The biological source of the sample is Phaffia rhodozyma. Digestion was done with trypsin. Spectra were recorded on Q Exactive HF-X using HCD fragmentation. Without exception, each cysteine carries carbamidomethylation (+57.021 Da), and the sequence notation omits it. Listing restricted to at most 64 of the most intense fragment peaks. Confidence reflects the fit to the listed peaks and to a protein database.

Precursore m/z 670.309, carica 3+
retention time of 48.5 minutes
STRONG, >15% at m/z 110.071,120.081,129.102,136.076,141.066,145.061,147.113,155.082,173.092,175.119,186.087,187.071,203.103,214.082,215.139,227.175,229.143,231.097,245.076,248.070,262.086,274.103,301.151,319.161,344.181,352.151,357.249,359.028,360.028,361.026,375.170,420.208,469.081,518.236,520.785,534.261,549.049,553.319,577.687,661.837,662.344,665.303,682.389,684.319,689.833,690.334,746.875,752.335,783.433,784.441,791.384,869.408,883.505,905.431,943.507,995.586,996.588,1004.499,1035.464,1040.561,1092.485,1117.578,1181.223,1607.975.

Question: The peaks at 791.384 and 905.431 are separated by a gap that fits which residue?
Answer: The difference is 114.047, which corresponds to asparagine (N), residue mass 114.043.

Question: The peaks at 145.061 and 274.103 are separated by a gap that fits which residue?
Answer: They sit 129.042 apart, and that matches glutamate (E) (residue mass 129.043).

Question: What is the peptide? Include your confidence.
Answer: SGEDELGGM(ox)IVNEK(gg)TGDK
Probability: 99%

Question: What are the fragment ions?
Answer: 905.431 y(7), 145.061 b(2), 1004.499 y(8), 262.086 internal-GGM(ox), 420.208 y(4), 274.103 b(3), 129.102 y(1)-H2O, 147.113 y(1), 1117.578 y(9), 662.344 y(5), 690.334 y(12)++ M+1, 375.170 internal-LGGM(ox), 689.833 y(12)++, 319.161 y(3), 791.384 y(6), 301.151 y(3)-H2O
Probably co-isolated: SCGPWSMGTSNR, 2+, precursor 670.28. Ions: 175.119 y(1), 248.070 b(2), 534.261 y(5), 665.303 y(6), 752.335 y(7), 1035.464 y(9), 1092.485 y(10)